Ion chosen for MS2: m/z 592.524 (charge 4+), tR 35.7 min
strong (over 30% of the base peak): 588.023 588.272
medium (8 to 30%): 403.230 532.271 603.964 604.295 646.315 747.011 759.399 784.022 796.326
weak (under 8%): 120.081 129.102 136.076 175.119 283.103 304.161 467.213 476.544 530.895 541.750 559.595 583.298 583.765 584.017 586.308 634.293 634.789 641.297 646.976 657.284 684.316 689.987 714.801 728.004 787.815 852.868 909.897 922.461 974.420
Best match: QGNEESRSLFHC[+57.0215]YINEVER - 0.99
PTMs: carbamidomethylation on C12 | Chemical formula: C99H151N31O35S | Monoisotopic mass: 2366.0710 Da | Intensity explained: 83% | Order not fixed by the main ion series: S6-H11
Peaks accounted for:
- immonium F, 120.08
- immonium Y, 136.08
- y1, 175.12
- b3-NH3, 283.10
- y2, 304.16
- y3, 403.23
- y4, 532.27
- y8²⁺, 541.75
- precursor-H2O⁴⁺, 588.02
- precursor-NH3⁴⁺, 588.27
- y14³⁺, 603.96
- y14³⁺ M+1, 604.30
- b11-H2O²⁺, 634.29
- b11-NH3²⁺, 634.79
- y5, 646.32
- y15³⁺, 646.98
- y16³⁺, 689.99
- b12-NH3²⁺, 714.80
- y17³⁺, 728.00
- y18³⁺, 747.01
- y6, 759.40
- b13-NH3²⁺, 796.33
- b14-NH3²⁺, 852.87
- b15-NH3²⁺, 909.90
- y7, 922.46
- b16-NH3²⁺, 974.42

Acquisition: The sample: run type: standard. The data were collected using HCD fragmentation. The sample consists of synthetic peptides.